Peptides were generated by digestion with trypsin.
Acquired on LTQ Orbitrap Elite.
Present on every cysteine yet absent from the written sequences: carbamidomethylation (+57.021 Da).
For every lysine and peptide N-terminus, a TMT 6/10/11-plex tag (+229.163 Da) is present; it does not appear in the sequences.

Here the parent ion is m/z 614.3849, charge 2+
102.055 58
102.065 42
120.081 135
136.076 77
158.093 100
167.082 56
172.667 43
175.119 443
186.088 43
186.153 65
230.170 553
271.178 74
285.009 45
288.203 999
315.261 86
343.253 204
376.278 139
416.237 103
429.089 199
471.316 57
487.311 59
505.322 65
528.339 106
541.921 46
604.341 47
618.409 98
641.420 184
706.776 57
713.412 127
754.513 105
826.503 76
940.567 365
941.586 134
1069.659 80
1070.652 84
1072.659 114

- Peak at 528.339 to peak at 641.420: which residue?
  The difference is 113.081, which corresponds to leucine or isoleucine (L/I), residue mass 113.084.

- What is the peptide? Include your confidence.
  LQGILADLR (99%)

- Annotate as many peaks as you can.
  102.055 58 unknown
102.065 42 unknown
120.081 135 unknown
136.076 77 unknown
158.093 100 y1-NH3
167.082 56 unknown
172.667 43 unknown
175.119 443 y1
186.088 43 int. QG
186.153 65 unknown
230.170 553 whole tag
271.178 74 y2-NH3
285.009 45 unknown
288.203 999 y2
315.261 86 a1
343.253 204 b1
376.278 139 unknown
416.237 103 unknown
429.089 199 unknown
471.316 57 b2
487.311 59 unknown
505.322 65 unknown
528.339 106 b3
541.921 46 unknown
604.341 47 unknown
618.409 98 unknown
641.420 184 b4
706.776 57 unknown
713.412 127 unknown
754.513 105 b5
826.503 76 unknown
940.567 365 b7
941.586 134 unknown
1069.659 80 unknown
1070.652 84 unknown
1072.659 114 unknown

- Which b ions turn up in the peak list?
  b1, b2, b3, b4, b5 and b7.